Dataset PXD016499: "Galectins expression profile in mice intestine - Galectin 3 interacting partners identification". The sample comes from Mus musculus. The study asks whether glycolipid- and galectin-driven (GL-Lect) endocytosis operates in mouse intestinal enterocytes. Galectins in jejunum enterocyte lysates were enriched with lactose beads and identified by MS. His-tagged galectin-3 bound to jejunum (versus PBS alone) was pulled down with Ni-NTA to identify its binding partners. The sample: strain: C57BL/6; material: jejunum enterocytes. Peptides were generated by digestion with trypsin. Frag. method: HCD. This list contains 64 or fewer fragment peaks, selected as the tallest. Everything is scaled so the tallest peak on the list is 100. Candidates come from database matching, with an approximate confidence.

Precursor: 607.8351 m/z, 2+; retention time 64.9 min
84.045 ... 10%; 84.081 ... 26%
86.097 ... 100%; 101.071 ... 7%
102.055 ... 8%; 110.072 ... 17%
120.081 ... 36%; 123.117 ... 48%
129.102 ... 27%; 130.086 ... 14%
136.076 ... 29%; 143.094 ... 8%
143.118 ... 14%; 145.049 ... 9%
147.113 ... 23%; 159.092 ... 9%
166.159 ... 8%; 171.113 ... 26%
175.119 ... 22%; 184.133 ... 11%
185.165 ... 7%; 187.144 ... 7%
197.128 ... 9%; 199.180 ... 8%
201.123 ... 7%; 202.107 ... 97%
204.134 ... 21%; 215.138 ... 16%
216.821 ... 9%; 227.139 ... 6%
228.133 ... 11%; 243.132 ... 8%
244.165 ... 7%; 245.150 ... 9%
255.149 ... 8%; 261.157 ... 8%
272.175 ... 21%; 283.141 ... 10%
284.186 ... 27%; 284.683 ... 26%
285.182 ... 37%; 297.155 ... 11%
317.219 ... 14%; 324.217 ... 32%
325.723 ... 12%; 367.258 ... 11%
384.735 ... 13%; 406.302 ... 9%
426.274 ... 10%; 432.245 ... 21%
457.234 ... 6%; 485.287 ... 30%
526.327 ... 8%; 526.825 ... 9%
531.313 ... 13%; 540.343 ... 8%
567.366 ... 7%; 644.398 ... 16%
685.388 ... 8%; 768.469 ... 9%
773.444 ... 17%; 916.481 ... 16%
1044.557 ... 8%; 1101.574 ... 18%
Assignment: LGGS[+27.9949]VELVDIGK
Est. probability: 70%
Labelled peaks:
imm(L/I): 86.097
y1-H2O: 129.102
b2: 171.113
imm(K-NH3): 84.081
y1: 147.113
y2: 204.134
y4: 432.245
y11: 1101.574
y7: 773.444
y6: 644.398
y3: 317.219
a2: 143.118
y1-NH3: 130.086
y5: 531.313
b3: 228.133
imm(E-H2O): 84.045
imm(E): 102.055
y10: 1044.557